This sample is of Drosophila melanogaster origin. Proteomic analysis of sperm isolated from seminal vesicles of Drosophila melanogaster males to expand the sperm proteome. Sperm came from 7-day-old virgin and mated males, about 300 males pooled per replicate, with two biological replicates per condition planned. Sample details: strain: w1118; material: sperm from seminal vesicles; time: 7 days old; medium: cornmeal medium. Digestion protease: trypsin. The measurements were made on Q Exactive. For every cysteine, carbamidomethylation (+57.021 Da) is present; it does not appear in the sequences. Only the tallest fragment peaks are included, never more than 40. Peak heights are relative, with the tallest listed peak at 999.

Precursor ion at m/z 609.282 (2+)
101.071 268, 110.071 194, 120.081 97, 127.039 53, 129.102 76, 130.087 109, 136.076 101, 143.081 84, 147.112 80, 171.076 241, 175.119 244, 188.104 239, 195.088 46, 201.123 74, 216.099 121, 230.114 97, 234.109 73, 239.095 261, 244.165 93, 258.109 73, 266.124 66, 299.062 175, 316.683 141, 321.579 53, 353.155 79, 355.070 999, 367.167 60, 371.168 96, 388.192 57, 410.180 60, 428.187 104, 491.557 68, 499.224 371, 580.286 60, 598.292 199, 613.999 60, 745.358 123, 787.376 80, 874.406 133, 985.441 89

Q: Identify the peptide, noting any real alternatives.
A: NTQEFVAGHTN [99%]

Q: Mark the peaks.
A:
* 499.224 = y5
* 101.071 = immonium Q
* 188.104 = a2
* 598.292 = y6
* 110.071 = immonium H
* 874.406 = y8
* 745.358 = y7
* 216.099 = b2
* 428.187 = y4
* 120.081 = immonium F
* 371.168 = y3
* 985.441 = y9-NH3
* 353.155 = y3-H2O
* 234.109 = y2
* 266.124 = int AGH
* 410.180 = y4-H2O
* 580.286 = y6-H2O

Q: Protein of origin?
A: Cilia- and flagella-associated protein 52 (CG10064-RA, W8NYV8), residues 73 to 83; the same sequence is also encoded elsewhere (other genes: 2).

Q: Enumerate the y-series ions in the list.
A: y2, y3, y4, y5, y6, y7 and y8.

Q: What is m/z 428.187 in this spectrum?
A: m/z 428.187 is identified as y4, representing the last 4 residues (GHTN), charge 1+.